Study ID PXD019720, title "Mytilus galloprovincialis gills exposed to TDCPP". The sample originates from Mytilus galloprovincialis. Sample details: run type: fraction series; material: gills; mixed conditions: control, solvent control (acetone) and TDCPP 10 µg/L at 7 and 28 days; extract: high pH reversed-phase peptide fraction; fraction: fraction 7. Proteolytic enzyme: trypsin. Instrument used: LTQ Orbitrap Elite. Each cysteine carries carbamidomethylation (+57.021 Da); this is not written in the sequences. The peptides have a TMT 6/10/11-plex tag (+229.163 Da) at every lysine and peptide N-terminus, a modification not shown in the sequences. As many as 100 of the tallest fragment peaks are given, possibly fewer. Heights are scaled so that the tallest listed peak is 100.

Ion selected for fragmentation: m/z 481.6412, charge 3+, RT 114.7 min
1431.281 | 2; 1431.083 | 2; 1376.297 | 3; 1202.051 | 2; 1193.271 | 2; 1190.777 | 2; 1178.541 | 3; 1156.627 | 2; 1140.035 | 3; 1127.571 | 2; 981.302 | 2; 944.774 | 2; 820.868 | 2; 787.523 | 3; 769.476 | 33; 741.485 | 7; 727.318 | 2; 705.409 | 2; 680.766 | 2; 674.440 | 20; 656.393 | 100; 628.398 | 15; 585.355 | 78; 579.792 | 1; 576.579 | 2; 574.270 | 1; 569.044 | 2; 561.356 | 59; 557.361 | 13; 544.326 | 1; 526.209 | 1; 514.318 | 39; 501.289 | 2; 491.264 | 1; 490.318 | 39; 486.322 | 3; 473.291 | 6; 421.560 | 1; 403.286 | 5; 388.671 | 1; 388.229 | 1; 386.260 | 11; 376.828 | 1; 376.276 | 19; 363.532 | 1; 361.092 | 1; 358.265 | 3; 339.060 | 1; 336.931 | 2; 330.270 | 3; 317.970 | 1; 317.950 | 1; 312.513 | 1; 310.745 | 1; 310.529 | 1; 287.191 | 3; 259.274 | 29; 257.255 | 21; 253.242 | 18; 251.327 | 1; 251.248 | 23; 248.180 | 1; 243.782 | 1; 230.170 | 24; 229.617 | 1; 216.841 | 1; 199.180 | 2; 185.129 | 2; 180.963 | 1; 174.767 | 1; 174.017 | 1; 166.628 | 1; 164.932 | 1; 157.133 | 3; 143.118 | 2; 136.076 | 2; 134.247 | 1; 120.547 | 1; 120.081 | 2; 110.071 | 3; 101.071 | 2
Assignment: GVQAALLANK
P(correct): 99%
Other contenders: -
PTMs: only the fixed ones; Theoretical neutral mass: 1441.9022 Da; Precursor mass error: -0.3 ppm; Cleavages seen: 9 of 9; Species: Mytilus galloprovincialis; Observed mass: 1441.902 Da; Stretches of unproven order: none
Fragment matches:
- 101.071: imm. Q
- 157.133: int AL-CO
- 185.129: int AL
- 230.170: cleaved tag
- 287.191: b1
- 358.265: a2
- 376.276: y1
- 386.260: b2
- 473.291: y2-NH3
- 486.322: a3
- 490.318: y2
- 514.318: b3
- 544.326: y3-NH3
- 557.361: a4
- 561.356: y3
- 585.355: b4
- 628.398: a5
- 656.393: b5
- 674.440: y4
- 741.485: a6
- 769.476: b6
- 787.523: y5